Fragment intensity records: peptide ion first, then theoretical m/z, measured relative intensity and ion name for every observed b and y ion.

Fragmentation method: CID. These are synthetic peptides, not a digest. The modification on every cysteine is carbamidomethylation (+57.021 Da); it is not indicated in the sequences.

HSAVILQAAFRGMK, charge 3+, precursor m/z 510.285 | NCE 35
225.098  67 <b2>
311.190  133 <b6^2>
355.194  100 <y6^2>
375.219  100 <b7^2>
390.713  100 <y7^2>
395.204  100 <b4>
410.737  133 <b8^2>
446.256  133 <b9^2>
454.742  100 <y8^2>
491.276  166 <y4>
567.826  33 <y10^2>
597.841  133 <b11^2>
617.360  133 <y11^2>
621.372  166 <b6>
626.352  100 <b12^2>
638.344  166 <y5>
652.879  500 <y12^2>
691.872  133 <b13^2>
696.395  999 <y13^2>
709.381  233 <y6>
749.430  33 <b7>
780.419  266 <y7>
891.505  33 <b9>
908.477  67 <y8>

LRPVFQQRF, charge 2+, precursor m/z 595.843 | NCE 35
270.192  300 <b2>
371.224  14 <b6^2>
412.724  14 <y6^2>
450.246  29 <y3>
461.251  157 <y7^2>
466.314  86 <b4>
513.304  300 <b8^2>
539.301  57 <y8^2>
578.305  185 <y4>
613.382  57 <b5>
725.373  100 <y5>
741.441  86 <b6>
824.441  14 <y6>
869.499  57 <b7>
921.494  999 <y7>

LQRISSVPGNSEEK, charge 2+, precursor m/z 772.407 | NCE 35
276.155  50 <y2>
398.251  60 <b3>
405.198  10 <y3>
430.211  20 <y8^2>
492.230  60 <y4>
511.335  30 <b4>
570.312  20 <b11^2>
598.367  50 <b5>
606.273  30 <y5>
651.836  60 <y12^2>
663.294  50 <y6>
685.399  120 <b6>
699.355  20 <b13^2>
715.865  20 <y13^2>
760.347  999 <y7>
784.468  859 <b7>
859.416  50 <y8>
881.520  30 <b8>
938.542  30 <b9>
946.448  40 <y9>
1033.480  50 <y10>
1052.585  80 <b10>
1139.617  30 <b11>
1146.564  50 <y11>
1268.659  200 <b12>
1397.702  110 <b13>

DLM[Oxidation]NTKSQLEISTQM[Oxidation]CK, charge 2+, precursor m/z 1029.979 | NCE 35
454.179  125 <y3>
591.244  187 <b5>
683.285  125 <y5>
770.317  687 <y6>
806.371  125 <b7>
842.406  125 <y14^2>
883.401  375 <y7>
915.923  62 <y15^2>
934.430  62 <b8>
972.465  562 <y16^2>
1012.444  999 <y8>
1125.528  187 <y9>
1176.557  125 <b10>
1253.586  125 <y10>
1289.641  312 <b11>
1340.618  562 <y11>
1468.713  62 <y12>
1605.779  62 <b14>

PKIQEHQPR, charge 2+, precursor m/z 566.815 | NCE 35
226.155  296 <b2>
272.172  418 <y2>
339.239  224 <b3>
367.203  31 <b6^2>
400.230  336 <y3>
431.233  41 <b7^2>
454.241  581 <y7^2>
467.298  102 <b4>
518.288  999 <y8^2>
537.289  673 <y4>
596.340  82 <b5>
666.332  102 <y5>
733.399  296 <b6>
794.390  438 <y6>
861.458  316 <b7>
907.474  795 <y7>
958.510  61 <b8>

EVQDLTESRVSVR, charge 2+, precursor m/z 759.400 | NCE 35
352.214  70 <y6^2>
357.177  10 <b3>
361.219  30 <y3>
416.735  20 <y7^2>
460.288  40 <y4>
467.259  20 <y8^2>
472.204  40 <b4>
523.801  999 <y9^2>
529.759  20 <b9^2>
581.315  50 <y10^2>
585.288  50 <b5>
622.810  30 <b11^2>
645.344  30 <y11^2>
686.336  100 <b6>
694.878  200 <y12^2>
703.421  160 <y6>
815.378  100 <b7>
933.511  30 <y8>
1046.595  10 <y9>
1058.511  30 <b9>
1244.612  20 <b11>
1343.680  90 <b12>

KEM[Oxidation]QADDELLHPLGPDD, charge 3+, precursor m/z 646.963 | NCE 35
249.072  20 <y2>
346.124  100 <y3>
375.674  20 <y7^2>
403.146  210 <y4>
405.180  20 <b3>
417.669  10 <b7^2>
432.217  40 <y8^2>
482.190  50 <b8^2>
488.759  20 <y9^2>
516.230  50 <y5>
533.239  40 <b4>
538.732  190 <b9^2>
553.280  90 <y10^2>
595.274  290 <b10^2>
604.276  140 <b5>
610.793  150 <y11^2>
613.283  230 <y6>
663.803  270 <b11^2>
668.307  30 <y12^2>
703.825  50 <y13^2>
712.330  30 <b12^2>
719.303  40 <b6>
750.342  220 <y7>
767.855  50 <y14^2>
768.872  999 <b13^2>
797.383  659 <b14^2>
834.330  60 <b7>
841.372  30 <y15^2>
845.909  70 <b15^2>
863.426  140 <y8>
903.422  999 <b16^2>
905.894  70 <y16^2>
963.372  60 <b8>
976.510  40 <y9>
1076.456  40 <b9>
1105.552  10 <y10>

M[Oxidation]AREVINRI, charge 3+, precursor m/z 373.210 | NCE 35
252.615  40 <b4^2>
258.169  280 <y4^2>
288.203  839 <y2>
302.150  440 <b5^2>
307.703  40 <y5^2>
358.692  280 <b6^2>
402.246  999 <y3>
450.275  120 <y7^2>
485.793  160 <y8^2>
493.764  40 <b8^2>
504.223  80 <b4>
515.330  599 <y4>
603.292  320 <b5>

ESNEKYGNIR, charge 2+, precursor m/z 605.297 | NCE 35
175.119  30 <y1>
288.203  40 <y2>
294.635  50 <b5^2>
331.125  30 <b3>
376.167  60 <b6^2>
402.246  40 <y3>
440.238  30 <y7^2>
459.267  569 <y4>
460.167  200 <b4>
497.259  250 <y8^2>
540.775  519 <y9^2>
588.262  150 <b5>
622.331  999 <y5>
750.426  410 <y6>
751.326  190 <b6>
879.468  110 <y7>
922.390  20 <b8>
993.511  20 <y8>
1035.474  40 <b9>

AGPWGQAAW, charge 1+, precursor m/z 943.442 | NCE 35
412.198  20 <b4>
469.219  110 <b5>
475.230  30 <y4>
532.251  40 <y5>
597.278  240 <b6>
668.315  310 <b7>
739.352  999 <b8>
815.383  410 <y7>
872.405  20 <y8>

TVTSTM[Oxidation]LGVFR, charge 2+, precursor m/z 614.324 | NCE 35
201.123  130 <b2>
302.171  90 <b3>
322.187  300 <y2>
420.226  50 <y7^2>
421.256  140 <y3>
463.742  10 <y8^2>
478.277  250 <y4>
490.251  10 <b5>
514.266  999 <y9^2>
563.800  30 <y10^2>
591.361  180 <y5>
637.286  30 <b6>
738.397  120 <y6>
750.370  60 <b7>
807.392  60 <b8>
839.444  140 <y7>
906.460  130 <b9>
926.476  230 <y8>
1027.524  849 <y9>
1053.529  40 <b10>

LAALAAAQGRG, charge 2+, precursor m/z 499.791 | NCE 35
185.128  90 <b2>
232.140  20 <y2>
256.166  190 <b3>
289.162  210 <y3>
369.250  190 <b4>
372.212  10 <y8^2>
407.730  100 <y9^2>
417.220  250 <y4>
440.287  300 <b5>
462.275  999 <b10^2>
488.258  320 <y5>
511.324  160 <b6>
559.295  539 <y6>
582.361  160 <b7>
630.332  589 <y7>
710.420  180 <b8>
743.416  120 <y8>
767.441  30 <b9>
814.453  150 <y9>
885.490  10 <y10>